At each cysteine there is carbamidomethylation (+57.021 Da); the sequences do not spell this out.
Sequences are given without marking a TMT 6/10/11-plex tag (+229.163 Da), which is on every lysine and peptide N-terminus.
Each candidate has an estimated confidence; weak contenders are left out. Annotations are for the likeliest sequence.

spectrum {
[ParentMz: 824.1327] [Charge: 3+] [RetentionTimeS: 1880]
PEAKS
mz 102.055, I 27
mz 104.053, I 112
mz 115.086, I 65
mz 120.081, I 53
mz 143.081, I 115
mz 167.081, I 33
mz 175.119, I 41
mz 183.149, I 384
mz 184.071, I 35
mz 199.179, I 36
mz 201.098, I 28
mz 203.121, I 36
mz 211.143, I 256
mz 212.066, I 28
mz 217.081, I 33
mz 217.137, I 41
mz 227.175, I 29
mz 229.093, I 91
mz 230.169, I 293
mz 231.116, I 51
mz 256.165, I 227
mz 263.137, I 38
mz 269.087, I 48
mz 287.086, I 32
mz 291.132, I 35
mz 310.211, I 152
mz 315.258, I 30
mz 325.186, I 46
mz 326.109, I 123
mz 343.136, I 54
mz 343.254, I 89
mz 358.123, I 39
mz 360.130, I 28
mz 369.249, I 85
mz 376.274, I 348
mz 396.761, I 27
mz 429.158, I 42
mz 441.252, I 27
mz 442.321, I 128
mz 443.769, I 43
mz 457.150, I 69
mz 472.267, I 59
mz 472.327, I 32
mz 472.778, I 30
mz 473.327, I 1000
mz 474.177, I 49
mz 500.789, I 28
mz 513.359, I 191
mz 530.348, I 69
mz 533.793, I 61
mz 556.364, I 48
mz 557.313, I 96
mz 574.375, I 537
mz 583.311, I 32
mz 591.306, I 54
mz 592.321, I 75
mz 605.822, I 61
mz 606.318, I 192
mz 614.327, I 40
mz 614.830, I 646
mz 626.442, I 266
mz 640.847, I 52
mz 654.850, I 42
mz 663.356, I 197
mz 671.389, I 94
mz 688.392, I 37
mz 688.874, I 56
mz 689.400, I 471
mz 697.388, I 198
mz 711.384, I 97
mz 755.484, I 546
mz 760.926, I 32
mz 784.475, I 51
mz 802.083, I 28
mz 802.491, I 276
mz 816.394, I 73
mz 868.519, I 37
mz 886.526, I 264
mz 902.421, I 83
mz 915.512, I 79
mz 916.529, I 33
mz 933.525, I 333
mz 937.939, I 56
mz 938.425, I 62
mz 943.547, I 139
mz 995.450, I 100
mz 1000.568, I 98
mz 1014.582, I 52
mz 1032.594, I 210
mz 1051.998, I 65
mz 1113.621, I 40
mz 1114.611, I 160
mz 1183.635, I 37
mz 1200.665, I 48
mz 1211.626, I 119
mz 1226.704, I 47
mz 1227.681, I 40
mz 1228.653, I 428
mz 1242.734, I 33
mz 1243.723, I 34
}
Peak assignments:
imm. E 102.055
imm. M 104.053
internal-PI-CO 183.149
internal-NN-CO 201.098
internal-VM-CO 203.121
internal-PI 211.143
internal-DT 217.081
internal-NN 229.093
whole tag 230.169
internal-VM 231.116
internal-PIV 310.211
a1 315.258
internal-NPI 325.186
internal-GGNN 343.136
b1 343.254
internal-MGGN 360.130
y1 376.274
internal-PIVM 441.252
b2 442.321
y2 473.327
b3 513.359
y3-H2O 556.364
y3 574.375
b4 626.442
y4-H2O 671.389
y4 689.400
b5 755.484
y5-H2O 784.475
y5 802.491
b6-H2O 868.519
b6 886.526
y6-H2O 915.512
y6 933.525
b7 943.547
b8 1000.568
y7-H2O 1014.582
y7 1032.594
b9 1114.611
a10 1200.665
b10-NH3 1211.626
b10 1228.653
y9 1242.734
Peptide call: IVALEMGGNNPIVMLDTPK - confident
PTMs: only the fixed ones; Calculated monoisotopic mass: 2469.3741 Da; Precursor error: +0.9 ppm; Intensity explained: 65%; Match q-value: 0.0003; Protein: Succinylglutamate-semialdehyde dehydrogenase (astD, A0A5P6NB61); Position in protein: 225-243; Organism: Qipengyuania flava; Measured neutral mass: 2469.376 Da

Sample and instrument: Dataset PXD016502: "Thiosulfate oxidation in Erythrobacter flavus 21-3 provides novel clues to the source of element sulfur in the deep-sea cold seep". Biological source: Qipengyuania flava. The sample: strain: 21-3; genome: CP032228; material: cells; genotype: wild type; medium: 2216E marine broth in artificial seawater. Cleavage enzyme: trypsin. Tandem mass spectra were obtained on Q Exactive Plus by means of HCD fragmentation.